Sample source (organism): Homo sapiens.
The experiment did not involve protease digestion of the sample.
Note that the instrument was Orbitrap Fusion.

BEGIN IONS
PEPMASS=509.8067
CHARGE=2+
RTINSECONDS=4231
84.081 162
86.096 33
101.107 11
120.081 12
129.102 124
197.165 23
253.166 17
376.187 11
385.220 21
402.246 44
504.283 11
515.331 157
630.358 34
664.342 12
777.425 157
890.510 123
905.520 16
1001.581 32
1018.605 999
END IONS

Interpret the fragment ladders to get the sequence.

A precursor at m/z 509.8067 with charge 2+ means a neutral mass of 1017.599 Da.

y ladder (C-terminus first), start = water + proton (19.018):
y? 402.246: +383.228 = residues not identified by this step
y? 515.331: +113.085 = L/I
y? 630.358: +115.027 = D
y? 777.425: +147.067 = F
y? 890.510: +113.085 = L/I
Delta (MH+ - last y): 128.10 = K

That gives KLFDL[gap 383.228]; these steps do not settle the rest. L stands for leucine or isoleucine, which have the same mass.

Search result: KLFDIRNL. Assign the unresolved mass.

RNL accounts for the 383.228 gap (calc. 383.228).
Peptide mass: 1017.597 Da (calculated).

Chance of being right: 0.99
Peak identities: immonium K-NH3 = 84.081, immonium L/I = 86.096, a1 = 101.107, immonium F = 120.081, internal-LFD = 376.187, y3-NH3 = 385.220, y3 = 402.246, b4 = 504.283, y4 = 515.331, y5 = 630.358, y6 = 777.425, y7 = 890.510, precursor = 1018.605